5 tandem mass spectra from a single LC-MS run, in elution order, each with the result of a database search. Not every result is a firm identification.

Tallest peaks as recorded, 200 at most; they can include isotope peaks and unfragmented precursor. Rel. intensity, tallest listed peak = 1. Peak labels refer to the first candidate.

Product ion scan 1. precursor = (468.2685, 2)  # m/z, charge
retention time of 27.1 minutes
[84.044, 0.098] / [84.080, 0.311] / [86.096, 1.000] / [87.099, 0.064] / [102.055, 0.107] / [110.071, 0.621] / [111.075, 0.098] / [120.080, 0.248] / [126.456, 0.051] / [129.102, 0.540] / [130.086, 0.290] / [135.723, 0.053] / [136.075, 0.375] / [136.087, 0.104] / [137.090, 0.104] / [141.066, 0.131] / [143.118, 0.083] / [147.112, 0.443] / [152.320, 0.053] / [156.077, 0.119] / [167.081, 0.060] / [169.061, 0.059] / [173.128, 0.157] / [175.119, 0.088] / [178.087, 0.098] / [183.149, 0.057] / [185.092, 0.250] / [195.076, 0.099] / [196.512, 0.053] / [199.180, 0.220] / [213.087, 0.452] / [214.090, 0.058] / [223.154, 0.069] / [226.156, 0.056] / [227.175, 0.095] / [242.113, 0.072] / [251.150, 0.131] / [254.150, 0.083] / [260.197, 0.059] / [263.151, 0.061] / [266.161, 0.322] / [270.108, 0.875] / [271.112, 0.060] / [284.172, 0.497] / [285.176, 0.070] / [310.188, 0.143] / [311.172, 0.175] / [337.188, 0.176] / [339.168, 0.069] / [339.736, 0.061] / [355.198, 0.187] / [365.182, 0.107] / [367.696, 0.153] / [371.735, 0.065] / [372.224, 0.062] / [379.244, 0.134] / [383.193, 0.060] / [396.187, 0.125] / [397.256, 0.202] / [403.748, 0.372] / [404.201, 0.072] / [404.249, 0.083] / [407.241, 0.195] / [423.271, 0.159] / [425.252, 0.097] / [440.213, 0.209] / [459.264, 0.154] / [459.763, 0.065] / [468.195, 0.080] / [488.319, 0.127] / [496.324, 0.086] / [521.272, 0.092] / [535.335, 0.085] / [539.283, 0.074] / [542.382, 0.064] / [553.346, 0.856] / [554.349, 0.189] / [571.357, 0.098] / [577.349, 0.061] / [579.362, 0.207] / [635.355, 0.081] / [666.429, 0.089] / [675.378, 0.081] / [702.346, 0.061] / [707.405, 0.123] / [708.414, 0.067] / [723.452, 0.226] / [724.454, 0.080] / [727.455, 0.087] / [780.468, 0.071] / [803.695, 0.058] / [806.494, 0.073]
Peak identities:
* 147.112 = y1
* 284.172 = y2
* 397.256 = y3
* 496.324 = y4
* 553.346 = y5
* 666.429 = y6
* 723.452 = y7
* 780.468 = y8
* 213.087 = b2
* 270.108 = b3
* 383.193 = b4
* 440.213 = b5
* 539.283 = b6
* 129.102 = y1-H2O
* 130.086 = y1-NH3
* 266.161 = y2-H2O
* 379.244 = y3-H2O
* 195.076 = b2-H2O
* 365.182 = b4-H2O
* 521.272 = b6-H2O
* 185.092 = a2
* 242.113 = a3
* 355.198 = a4
* 459.264 = precursor-H2O++
* 223.154 = int(IH-CO)
* 251.150 = int(IH)
* 407.241 = int(GVIH)
* 84.044 = E-H2O immonium
* 84.080 = K-NH3 immonium
* 86.096 = L/I immonium
* 102.055 = E immonium
* 110.071 = H immonium
* 87.099 = L/I immonium 13C
* 111.075 = H immonium 13C
* 214.090 = b2 13C
* 271.112 = b3 13C
* 285.176 = y2 13C
* 459.763 = precursor-H2O++ 13C
* 554.349 = y5 13C
* 724.454 = y7 13C
Sequence: [+26.0157]-EGGIGVIHK [60%] or something else [40%]

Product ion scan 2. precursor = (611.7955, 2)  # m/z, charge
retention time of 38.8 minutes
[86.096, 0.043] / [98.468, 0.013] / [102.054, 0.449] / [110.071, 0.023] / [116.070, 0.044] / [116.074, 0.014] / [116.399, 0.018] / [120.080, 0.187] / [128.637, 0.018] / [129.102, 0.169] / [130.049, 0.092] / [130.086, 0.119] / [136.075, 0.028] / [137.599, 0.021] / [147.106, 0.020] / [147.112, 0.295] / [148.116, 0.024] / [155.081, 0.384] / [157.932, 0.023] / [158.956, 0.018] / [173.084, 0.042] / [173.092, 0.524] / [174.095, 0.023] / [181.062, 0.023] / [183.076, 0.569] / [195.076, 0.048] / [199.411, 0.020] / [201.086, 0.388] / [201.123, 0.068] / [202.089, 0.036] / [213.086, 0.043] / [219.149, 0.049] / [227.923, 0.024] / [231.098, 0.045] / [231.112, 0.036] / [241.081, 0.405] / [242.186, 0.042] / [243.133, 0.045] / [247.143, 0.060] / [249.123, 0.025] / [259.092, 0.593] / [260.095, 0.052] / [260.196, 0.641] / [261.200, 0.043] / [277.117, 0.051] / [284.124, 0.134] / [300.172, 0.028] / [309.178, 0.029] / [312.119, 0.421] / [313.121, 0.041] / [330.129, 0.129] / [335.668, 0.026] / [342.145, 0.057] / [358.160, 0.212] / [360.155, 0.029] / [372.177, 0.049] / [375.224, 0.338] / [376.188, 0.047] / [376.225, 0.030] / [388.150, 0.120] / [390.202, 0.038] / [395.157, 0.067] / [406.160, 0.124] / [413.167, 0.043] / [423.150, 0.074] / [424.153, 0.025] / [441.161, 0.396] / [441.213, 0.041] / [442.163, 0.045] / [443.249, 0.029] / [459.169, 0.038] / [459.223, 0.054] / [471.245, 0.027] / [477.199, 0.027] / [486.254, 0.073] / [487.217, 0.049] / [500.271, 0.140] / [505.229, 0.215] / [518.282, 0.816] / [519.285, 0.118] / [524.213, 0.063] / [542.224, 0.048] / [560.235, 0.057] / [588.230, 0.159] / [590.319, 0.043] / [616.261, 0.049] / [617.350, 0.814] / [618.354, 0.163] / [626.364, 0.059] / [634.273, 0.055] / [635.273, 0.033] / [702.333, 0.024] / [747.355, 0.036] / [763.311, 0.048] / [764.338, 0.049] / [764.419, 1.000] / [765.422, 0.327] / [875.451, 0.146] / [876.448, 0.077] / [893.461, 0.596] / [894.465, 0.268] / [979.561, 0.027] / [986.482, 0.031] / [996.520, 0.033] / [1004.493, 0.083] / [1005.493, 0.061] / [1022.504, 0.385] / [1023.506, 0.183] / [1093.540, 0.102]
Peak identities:
* 147.112 = y1
* 260.196 = y2
* 375.224 = y3
* 518.282 = y4
* 617.350 = y5
* 309.178 = y5++
* 764.419 = y6
* 893.461 = y7
* 1022.504 = y8
* 1093.540 = y9
* 201.086 = b2
* 330.129 = b3
* 459.169 = b4
* 129.102 = y1-H2O
* 130.086 = y1-NH3
* 242.186 = y2-H2O
* 500.271 = y4-H2O
* 300.172 = y5-H2O++
* 875.451 = y7-H2O
* 1004.493 = y8-H2O
* 183.076 = b2-H2O
* 312.119 = b3-H2O
* 441.161 = b4-H2O
* 588.230 = b5-H2O
* 102.054 = a1
* 173.092 = a2
* 219.149 = int(FV-CO)
* 231.098 = int(EE-CO)
* 241.081 = int(EE-H2O)
* 243.133 = int(VE[+14.0157])
* 247.143 = int(FV)
* 249.123 = int(EF-CO)
* 259.092 = int(EE)
* 277.117 = int(EF)
* 358.160 = int(VE[+14.0157]D)
* 372.177 = int(E[+14.0157]DI)
* 376.188 = int(EFV)
* 388.150 = int(EEF-H2O)
* 390.202 = int(FVE[+14.0157])
* 406.160 = int(EEF)
* 471.245 = int(VE[+14.0157]DI)
* 477.199 = int(AEEF)
* 505.229 = int(EEFV)
* 86.096 = L/I immonium
* 120.080 = F immonium
* 148.116 = y1 13C
* 174.095 = a2 13C
* 202.089 = b2 13C
* 260.095 = int(EE) 13C
* 261.200 = y2 13C
* 313.121 = b3-H2O 13C
* 376.225 = y3 13C
* 442.163 = b4-H2O 13C
* 519.285 = y4 13C
* 618.354 = y5 13C
* 765.422 = y6 13C
* 876.448 = y7-H2O 13C
* 894.465 = y7 13C
* 1005.493 = y8-H2O 13C
* 1023.506 = y8 13C
Sequence: EAEEFVE[+14.0157]DIK [90%]
Mass error: -0.0 ppm | Species: Prevotella intermedia

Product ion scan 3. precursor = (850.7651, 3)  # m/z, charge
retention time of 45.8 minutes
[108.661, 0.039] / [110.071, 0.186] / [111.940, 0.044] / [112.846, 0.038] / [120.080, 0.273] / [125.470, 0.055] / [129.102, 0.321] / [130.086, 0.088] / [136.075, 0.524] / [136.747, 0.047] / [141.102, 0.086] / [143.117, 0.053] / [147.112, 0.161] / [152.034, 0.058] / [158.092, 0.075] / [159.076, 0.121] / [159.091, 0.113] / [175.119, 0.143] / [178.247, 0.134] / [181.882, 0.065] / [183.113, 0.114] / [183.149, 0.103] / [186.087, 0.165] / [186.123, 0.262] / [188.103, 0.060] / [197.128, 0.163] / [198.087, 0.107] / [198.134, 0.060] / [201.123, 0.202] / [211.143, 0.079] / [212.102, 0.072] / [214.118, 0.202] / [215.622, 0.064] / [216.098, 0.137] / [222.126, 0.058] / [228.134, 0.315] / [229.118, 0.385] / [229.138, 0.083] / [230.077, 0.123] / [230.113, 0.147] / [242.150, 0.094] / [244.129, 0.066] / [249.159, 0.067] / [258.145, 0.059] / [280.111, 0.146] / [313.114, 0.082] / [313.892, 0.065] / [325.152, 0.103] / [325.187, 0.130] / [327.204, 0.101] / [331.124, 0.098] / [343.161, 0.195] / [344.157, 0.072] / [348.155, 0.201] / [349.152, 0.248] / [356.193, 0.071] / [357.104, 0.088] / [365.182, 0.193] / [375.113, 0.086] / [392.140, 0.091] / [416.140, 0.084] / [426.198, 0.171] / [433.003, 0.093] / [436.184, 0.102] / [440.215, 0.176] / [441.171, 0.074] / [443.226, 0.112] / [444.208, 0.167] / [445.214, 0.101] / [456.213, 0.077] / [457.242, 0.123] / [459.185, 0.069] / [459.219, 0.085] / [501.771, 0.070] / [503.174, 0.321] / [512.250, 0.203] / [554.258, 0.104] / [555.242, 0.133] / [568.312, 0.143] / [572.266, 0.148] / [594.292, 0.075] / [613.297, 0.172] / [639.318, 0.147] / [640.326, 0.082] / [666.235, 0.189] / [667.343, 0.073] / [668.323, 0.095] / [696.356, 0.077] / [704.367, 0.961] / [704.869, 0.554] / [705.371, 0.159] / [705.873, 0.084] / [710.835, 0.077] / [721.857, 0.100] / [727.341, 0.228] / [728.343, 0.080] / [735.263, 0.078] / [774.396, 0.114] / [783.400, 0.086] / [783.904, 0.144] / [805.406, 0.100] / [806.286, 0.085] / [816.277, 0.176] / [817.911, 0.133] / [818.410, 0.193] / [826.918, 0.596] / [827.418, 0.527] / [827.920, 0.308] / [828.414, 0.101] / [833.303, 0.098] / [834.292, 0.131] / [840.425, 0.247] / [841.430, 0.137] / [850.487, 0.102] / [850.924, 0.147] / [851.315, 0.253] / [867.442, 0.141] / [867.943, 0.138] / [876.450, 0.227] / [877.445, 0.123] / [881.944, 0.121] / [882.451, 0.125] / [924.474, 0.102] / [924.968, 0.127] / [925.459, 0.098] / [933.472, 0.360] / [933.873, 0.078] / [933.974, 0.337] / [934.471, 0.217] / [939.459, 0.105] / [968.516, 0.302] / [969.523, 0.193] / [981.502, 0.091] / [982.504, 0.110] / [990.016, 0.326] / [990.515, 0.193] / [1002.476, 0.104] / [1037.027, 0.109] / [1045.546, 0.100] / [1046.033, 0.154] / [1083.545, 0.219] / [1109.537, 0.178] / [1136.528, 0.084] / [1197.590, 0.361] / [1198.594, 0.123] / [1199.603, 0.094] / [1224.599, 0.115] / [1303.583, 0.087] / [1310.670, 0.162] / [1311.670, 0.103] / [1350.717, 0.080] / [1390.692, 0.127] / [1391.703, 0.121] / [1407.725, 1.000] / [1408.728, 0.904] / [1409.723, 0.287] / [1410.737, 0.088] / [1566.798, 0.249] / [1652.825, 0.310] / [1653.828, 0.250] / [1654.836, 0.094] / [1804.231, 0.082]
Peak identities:
* 147.112 = y1
* 365.182 = y2
* 512.250 = y3
* 613.297 = y4
* 727.341 = y5
* 840.425 = y6
* 968.516 = y7
* 1083.545 = y8
* 1197.590 = y9
* 1310.670 = y10
* 1407.725 = y11
* 704.367 = y11++
* 783.400 = y13++
* 1652.825 = y14
* 826.918 = y14++
* 876.450 = y15++
* 933.472 = y16++
* 990.016 = y17++
* 229.118 = b2
* 343.161 = b3
* 444.208 = b4
* 572.266 = b5
* 129.102 = y1-H2O
* 130.086 = y1-NH3
* 348.155 = y2-NH3
* 1390.692 = y11-NH3
* 774.396 = y13-H2O++
* 817.911 = y14-H2O++
* 818.410 = y14-NH3++
* 867.442 = y15-H2O++
* 924.474 = y16-H2O++
* 981.502 = y17-NH3++
* 325.152 = b3-H2O
* 426.198 = b4-H2O
* 554.258 = b5-H2O
* 555.242 = b5-NH3
* 667.343 = b6-H2O
* 668.323 = b6-NH3
* 201.123 = a2
* 159.076 = int(GT)
* 183.149 = int(PL-CO)
* 186.123 = int(NV-CO)
* 188.103 = int(NT-CO)
* 198.087 = int(NT-H2O)
* 211.143 = int(PL)
* 212.102 = int(TQ-H2O)
* 214.118 = int(NV)
* 216.098 = int(NT)
* 228.134 = int(LN)
* 230.077 = int(DN)
* 230.113 = int(TQ)
* 242.150 = int(QL)
* 244.129 = int(DK)
* 313.114 = int(DNT-H2O)
* 325.187 = int(PLN)
* 327.204 = int(LNV)
* 331.124 = int(DNT)
* 344.157 = int(NTQ)
* 356.193 = int(QLN)
* 440.215 = int(PLND)
* 457.242 = int(NTQL)
* 459.185 = int(DNTQ)
* 568.312 = int(PLNDK)
* 120.080 = F immonium
* 159.091 = W immonium
* 229.138 = int(LN) 13C
* 445.214 = b4 13C
* 704.869 = y11++ 13C
* 705.371 = y11++ 13C2
* 705.873 = y11++ 13C3
* 728.343 = y5 13C
* 783.904 = y13++ 13C
* 827.418 = y14++ 13C
* 827.920 = y14++ 13C2
* 828.414 = y14++ 13C3
* 841.430 = y6 13C
* 867.943 = y15-H2O++ 13C
* 924.968 = y16-H2O++ 13C
* 933.974 = y16++ 13C
* 934.471 = y16++ 13C2
* 969.523 = y7 13C
* 990.515 = y17++ 13C
* 1198.594 = y9 13C
* 1199.603 = y9 13C2
* 1311.670 = y10 13C
* 1391.703 = y11-NH3 13C
* 1408.728 = y11 13C
* 1409.723 = y11 13C2
* 1410.737 = y11 13C3
* 1653.828 = y14 13C
* 1654.836 = y14 13C2
Sequence: LDNTQLNVSGTPLNDKLNTFW[+31.9898]K [90%]
Mass error: -1.1 ppm

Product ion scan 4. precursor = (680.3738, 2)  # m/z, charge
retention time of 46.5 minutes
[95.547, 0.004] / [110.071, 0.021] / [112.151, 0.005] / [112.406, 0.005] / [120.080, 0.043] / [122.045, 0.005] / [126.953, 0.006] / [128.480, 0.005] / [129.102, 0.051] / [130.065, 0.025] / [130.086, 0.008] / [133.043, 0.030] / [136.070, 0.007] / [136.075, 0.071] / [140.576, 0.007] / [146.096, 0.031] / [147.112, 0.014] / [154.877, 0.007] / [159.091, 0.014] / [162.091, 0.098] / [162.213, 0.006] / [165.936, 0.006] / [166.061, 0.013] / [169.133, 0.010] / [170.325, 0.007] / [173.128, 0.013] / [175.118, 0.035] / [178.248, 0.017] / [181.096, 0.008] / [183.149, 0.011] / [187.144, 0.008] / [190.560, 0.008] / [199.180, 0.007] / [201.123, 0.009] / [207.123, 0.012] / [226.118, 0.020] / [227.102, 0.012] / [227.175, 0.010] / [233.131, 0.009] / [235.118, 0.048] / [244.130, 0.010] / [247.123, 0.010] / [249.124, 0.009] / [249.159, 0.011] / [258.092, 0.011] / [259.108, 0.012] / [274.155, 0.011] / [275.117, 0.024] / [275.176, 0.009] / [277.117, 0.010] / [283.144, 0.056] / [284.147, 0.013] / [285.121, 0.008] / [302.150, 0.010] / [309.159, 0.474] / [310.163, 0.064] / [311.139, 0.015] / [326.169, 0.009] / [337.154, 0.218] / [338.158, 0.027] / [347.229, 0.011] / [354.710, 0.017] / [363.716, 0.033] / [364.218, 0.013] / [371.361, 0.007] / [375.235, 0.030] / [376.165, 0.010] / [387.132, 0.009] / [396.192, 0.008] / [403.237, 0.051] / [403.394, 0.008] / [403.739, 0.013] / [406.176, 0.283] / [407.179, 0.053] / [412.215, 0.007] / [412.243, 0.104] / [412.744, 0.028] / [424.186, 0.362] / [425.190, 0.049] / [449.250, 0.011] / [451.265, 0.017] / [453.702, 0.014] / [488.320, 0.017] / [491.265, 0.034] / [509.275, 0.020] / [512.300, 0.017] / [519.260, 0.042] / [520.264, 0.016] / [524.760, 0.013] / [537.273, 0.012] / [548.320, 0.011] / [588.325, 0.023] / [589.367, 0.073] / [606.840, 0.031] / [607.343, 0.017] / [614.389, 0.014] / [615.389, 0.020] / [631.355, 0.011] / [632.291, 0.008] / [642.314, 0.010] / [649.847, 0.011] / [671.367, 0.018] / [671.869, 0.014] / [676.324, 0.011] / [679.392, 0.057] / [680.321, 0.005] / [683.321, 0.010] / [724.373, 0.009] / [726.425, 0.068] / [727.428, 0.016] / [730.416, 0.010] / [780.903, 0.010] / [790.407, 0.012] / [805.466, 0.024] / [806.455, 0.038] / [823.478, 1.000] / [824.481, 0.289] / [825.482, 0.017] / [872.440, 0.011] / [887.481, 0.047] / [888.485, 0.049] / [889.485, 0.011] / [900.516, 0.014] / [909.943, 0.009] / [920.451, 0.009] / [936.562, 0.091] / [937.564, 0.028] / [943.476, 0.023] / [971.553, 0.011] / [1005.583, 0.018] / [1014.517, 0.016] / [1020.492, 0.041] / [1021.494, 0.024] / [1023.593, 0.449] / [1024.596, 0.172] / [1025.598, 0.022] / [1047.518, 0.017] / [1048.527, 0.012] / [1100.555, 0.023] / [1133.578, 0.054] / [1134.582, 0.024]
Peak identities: no assignments
Sequence: unidentified

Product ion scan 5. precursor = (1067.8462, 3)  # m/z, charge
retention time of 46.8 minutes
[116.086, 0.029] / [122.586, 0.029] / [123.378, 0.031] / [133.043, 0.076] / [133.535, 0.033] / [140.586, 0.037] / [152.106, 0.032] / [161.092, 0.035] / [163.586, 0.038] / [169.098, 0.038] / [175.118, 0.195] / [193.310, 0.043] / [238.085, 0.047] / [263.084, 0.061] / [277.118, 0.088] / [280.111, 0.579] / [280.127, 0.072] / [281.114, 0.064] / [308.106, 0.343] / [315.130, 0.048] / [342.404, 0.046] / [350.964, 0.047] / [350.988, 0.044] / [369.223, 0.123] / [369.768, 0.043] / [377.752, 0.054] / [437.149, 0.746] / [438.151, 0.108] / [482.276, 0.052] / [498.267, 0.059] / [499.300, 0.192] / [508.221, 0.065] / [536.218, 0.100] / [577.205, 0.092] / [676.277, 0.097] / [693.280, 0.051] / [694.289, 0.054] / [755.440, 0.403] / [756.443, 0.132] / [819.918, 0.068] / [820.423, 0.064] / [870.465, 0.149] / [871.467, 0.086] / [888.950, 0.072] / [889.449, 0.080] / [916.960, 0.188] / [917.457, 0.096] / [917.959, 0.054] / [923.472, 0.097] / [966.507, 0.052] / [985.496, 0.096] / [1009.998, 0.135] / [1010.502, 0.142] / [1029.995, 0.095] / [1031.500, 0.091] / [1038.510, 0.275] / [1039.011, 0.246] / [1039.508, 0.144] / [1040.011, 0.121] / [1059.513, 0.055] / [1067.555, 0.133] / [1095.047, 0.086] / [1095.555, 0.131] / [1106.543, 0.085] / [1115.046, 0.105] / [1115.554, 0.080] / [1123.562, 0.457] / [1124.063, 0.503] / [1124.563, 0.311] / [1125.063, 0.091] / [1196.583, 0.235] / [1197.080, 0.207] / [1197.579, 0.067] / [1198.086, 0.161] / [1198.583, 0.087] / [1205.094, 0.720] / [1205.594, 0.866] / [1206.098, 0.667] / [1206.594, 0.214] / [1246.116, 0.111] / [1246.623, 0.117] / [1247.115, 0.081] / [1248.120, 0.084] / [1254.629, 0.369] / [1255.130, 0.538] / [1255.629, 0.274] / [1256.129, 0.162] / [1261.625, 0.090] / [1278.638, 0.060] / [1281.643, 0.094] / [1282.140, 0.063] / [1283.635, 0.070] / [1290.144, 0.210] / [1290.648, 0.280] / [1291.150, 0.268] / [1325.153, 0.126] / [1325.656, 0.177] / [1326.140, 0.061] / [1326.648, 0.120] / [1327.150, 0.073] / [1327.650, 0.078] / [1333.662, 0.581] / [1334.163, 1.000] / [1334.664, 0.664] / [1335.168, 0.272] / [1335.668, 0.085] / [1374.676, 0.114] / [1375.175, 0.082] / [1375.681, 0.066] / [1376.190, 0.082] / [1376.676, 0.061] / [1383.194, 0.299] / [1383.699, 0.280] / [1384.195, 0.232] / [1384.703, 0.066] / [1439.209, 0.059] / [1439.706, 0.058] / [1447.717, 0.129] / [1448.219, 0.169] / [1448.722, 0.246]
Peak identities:
* 175.118 = y1
* 499.300 = y4
* 755.440 = y6
* 870.465 = y7
* 985.496 = y8
* 819.918 = y13++
* 916.960 = y15++
* 1009.998 = y16++
* 1038.510 = y17++
* 1095.047 = y18++
* 1123.562 = y19++
* 1205.094 = y20++
* 1254.629 = y21++
* 1290.144 = y22++
* 1333.662 = y23++
* 1383.194 = y24++
* 1447.717 = y25++
* 308.106 = b2
* 437.149 = b3
* 536.218 = b4
* 694.289 = b6
* 482.276 = y4-NH3
* 1261.625 = y10-NH3
* 1374.676 = y11-H2O
* 1029.995 = y17-NH3++
* 1115.046 = y19-NH3++
* 1196.583 = y20-NH3++
* 1246.116 = y21-NH3++
* 1281.643 = y22-NH3++
* 1325.153 = y23-NH3++
* 1439.209 = y25-NH3++
* 676.277 = b6-H2O
* 133.043 = a1
* 280.111 = a2
* 508.221 = a4
* 277.118 = int(FE)
* 281.114 = a2 13C
* 438.151 = b3 13C
* 756.443 = y6 13C
* 820.423 = y13++ 13C
* 871.467 = y7 13C
* 917.457 = y15++ 13C
* 917.959 = y15++ 13C2
* 1010.502 = y16++ 13C
* 1039.011 = y17++ 13C
* 1039.508 = y17++ 13C2
* 1040.011 = y17++ 13C3
* 1095.555 = y18++ 13C
* 1115.554 = y19-NH3++ 13C
* 1124.063 = y19++ 13C
* 1124.563 = y19++ 13C2
* 1125.063 = y19++ 13C3
* 1197.080 = y20-NH3++ 13C
* 1197.579 = y20-NH3++ 13C2
* 1198.086 = y20-NH3++ 13C3
* 1205.594 = y20++ 13C
* 1206.098 = y20++ 13C2
* 1206.594 = y20++ 13C3
* 1246.623 = y21-NH3++ 13C
* 1247.115 = y21-NH3++ 13C2
* 1255.130 = y21++ 13C
* 1255.629 = y21++ 13C2
* 1256.129 = y21++ 13C3
* 1282.140 = y22-NH3++ 13C
* 1290.648 = y22++ 13C
* 1291.150 = y22++ 13C2
* 1325.656 = y23-NH3++ 13C
* 1334.163 = y23++ 13C
* 1334.664 = y23++ 13C2
* 1335.168 = y23++ 13C3
* 1375.681 = y11-H2O 13C
* 1376.676 = y11-H2O 13C2
* 1383.699 = y24++ 13C
* 1384.195 = y24++ 13C2
* 1384.703 = y24++ 13C3
* 1439.706 = y25-NH3++ 13C
* 1448.219 = y25++ 13C
* 1448.722 = y25++ 13C2
Sequence: C[+57.0215]FEVSAVYGLGWGHVFNHRDDLE[+14.0157]PINR [85%] or something else [15%]
Mass error: -2.6 ppm

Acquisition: Sampled organism(s): Prevotella intermedia ATCC 25611 = DSM 20706. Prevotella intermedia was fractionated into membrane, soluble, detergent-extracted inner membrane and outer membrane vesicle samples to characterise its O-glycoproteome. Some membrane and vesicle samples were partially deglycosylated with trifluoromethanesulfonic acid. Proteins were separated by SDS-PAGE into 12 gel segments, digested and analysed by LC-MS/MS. Sample conditions: strain: ATCC 25611. Proteolytic enzyme: trypsin. Note that the instrument was Orbitrap Fusion Lumos.